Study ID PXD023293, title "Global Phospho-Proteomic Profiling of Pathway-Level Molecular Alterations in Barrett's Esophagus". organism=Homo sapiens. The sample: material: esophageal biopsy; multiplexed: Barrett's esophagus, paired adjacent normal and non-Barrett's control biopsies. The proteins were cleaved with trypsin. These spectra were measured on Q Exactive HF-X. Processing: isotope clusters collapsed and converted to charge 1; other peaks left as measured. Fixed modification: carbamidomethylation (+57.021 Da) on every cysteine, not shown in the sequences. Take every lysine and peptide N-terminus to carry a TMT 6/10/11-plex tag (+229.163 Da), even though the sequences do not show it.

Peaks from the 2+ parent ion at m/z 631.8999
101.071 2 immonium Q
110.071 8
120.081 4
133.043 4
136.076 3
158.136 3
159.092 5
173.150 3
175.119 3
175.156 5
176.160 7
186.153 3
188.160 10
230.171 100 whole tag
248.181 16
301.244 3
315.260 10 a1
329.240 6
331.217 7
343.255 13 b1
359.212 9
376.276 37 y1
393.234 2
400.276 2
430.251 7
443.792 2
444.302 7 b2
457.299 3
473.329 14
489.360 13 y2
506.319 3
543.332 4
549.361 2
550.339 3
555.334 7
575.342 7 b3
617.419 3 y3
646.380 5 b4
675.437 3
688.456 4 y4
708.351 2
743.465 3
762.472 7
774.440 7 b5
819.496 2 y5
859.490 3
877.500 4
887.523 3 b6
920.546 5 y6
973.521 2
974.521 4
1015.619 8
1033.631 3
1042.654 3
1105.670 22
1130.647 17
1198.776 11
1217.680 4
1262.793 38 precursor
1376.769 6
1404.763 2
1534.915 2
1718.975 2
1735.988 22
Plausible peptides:
* LTMAQLK (0.99)
PTMs: only the fixed ones
Precursor error: +1.5 ppm
Explained intensity: 48%
Bonds covered: 6 of 6
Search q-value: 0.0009
From protein: Signal recognition particle subunit SRP72 (SRP72, O76094)
Position in protein: 377-383
Protein's organism: Homo sapiens
Measured neutral mass: 1261.785 Da
Residues the ladder does not order: none